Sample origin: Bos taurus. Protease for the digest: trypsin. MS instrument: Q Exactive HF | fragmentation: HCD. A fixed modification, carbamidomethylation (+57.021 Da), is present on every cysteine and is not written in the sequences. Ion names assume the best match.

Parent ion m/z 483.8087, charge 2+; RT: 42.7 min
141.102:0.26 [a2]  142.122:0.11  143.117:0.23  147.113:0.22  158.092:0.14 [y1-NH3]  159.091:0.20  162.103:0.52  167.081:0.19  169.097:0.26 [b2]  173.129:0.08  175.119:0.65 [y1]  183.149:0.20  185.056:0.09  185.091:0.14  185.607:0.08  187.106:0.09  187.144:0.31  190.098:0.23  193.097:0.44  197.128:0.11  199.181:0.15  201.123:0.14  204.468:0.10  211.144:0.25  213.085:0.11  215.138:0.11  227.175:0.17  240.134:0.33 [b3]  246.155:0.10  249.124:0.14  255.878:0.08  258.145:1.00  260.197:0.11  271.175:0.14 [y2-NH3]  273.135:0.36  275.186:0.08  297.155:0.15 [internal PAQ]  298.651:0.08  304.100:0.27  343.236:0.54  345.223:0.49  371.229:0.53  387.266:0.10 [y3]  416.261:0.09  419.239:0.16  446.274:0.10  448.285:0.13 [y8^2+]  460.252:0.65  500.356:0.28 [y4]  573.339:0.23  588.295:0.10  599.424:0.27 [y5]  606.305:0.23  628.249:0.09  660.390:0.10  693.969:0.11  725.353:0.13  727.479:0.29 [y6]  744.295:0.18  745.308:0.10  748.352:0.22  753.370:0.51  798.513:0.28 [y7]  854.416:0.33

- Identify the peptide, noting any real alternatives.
  APAQVIVLR
Estimated confidence: secure

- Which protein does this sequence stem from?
  Transmembrane protein 201 (TMEM201, Q32PF0), residues 211 to 219.